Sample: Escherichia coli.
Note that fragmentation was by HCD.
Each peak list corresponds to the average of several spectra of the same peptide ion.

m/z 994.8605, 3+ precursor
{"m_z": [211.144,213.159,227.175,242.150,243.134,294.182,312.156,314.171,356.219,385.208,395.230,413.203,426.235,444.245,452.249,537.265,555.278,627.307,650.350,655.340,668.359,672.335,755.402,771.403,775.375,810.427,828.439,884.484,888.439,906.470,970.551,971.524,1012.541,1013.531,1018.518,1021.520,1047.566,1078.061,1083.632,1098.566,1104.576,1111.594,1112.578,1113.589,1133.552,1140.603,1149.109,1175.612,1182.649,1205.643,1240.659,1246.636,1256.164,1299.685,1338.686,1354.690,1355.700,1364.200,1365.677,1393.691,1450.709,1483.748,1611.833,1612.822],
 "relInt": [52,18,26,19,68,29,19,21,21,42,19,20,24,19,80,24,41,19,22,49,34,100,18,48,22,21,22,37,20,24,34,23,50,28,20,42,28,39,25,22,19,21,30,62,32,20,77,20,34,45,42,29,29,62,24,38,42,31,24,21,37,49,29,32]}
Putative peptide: AALESTLAAITESLKEGDAVQLVGF(ox)GTFK (0.99)
Protein match: DNA-binding protein HU-alpha (hupA, P0ACF0)
Taxon: Escherichia coli
Residues whose order the peaks leave open: A1-L3, T11-E12, S13-L14, G17-D18, G24-F25, F28-K29
Explained peaks: internal-LV (213.159), internal-QL (242.150), internal-LE (243.134), y2 (294.182), internal-ALE (314.171), b4 (385.208), y3 (395.230), y4 (452.249), b6-H2O (555.278), b7-H2O (668.359), y6 (672.335), y7 (771.403), b9-H2O (810.427), b9 (828.439), y8 (884.484), y17++ (906.470), y9 (1012.541), y9 isotope (1013.531), y19++ (1021.520), y20++ (1078.061), y21-H2O++ (1104.576), y10 (1111.594), y21++ (1113.589), y22-NH3++ (1140.603), y22++ (1149.109), b24-H2O++ (1175.612), y11 (1182.649), y23++ (1205.643), y24++ (1256.164), y25++ (1299.685), y13 (1354.690), y26-NH3++ (1355.700), y26++ (1364.200), y14 (1483.748), y15 (1611.833), y15 isotope (1612.822)